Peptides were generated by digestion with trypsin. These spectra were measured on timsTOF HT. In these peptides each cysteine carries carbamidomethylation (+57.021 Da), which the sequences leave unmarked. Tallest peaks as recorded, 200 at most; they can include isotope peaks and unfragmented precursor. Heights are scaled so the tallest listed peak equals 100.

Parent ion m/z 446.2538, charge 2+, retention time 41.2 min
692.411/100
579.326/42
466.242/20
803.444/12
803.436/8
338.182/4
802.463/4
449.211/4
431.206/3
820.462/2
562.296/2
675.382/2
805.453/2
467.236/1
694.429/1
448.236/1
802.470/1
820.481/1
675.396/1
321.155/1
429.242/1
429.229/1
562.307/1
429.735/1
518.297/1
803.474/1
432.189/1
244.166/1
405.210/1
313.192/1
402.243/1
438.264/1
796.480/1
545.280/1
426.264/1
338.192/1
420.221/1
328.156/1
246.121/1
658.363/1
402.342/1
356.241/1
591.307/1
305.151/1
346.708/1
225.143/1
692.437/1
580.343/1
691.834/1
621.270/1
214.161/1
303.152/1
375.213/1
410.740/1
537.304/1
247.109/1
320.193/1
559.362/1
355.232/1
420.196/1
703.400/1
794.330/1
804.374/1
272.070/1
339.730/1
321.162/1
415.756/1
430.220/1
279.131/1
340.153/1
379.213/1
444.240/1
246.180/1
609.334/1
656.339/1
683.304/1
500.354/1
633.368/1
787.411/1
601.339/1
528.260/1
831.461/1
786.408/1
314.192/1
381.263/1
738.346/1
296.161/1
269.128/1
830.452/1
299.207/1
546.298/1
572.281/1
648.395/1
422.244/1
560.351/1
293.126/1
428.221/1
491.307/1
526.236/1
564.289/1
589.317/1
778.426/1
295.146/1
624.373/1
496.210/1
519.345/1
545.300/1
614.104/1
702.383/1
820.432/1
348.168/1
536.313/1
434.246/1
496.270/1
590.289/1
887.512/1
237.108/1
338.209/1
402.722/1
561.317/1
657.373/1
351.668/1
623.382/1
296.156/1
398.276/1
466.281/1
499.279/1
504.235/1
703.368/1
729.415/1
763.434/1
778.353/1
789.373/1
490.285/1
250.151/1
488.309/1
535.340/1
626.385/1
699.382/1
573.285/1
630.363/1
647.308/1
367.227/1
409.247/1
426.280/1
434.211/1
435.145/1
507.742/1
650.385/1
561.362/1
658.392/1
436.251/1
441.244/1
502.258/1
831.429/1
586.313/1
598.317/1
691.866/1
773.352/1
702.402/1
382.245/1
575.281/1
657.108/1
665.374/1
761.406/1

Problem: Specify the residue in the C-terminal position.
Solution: Residue: arginine (R).

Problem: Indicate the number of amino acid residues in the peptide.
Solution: 7 residues.

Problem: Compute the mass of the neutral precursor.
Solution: The value is 890.493 Da, the product of (m/z − 1.00728) and 2.

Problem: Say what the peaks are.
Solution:
338.18 y2 +YR
466.24 y3 +Q
579.33 y4 +L
692.41 y5 +L
346.71 y5^2
820.46 y6 +Q
410.74 y6^2
321.16 y2-NH3
449.21 y3-NH3
561.32 y4-H2O
562.30 y4-NH3
675.38 y5-NH3
338.19 y5-NH3^2
803.44 y6-NH3
296.16 b3-NH3
409.25 b4-NH3
537.30 b5-NH3
699.38 b6-H2O
355.23 internal QLL
518.30 internal LLQY

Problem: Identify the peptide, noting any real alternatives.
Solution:
* AQLLQYR - 0.99

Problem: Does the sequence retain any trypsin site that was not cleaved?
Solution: No, none.

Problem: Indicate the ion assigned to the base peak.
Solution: The peak at m/z 692.411 belongs to y5, i.e. the last 5 residues (LLQYR), charge 1+.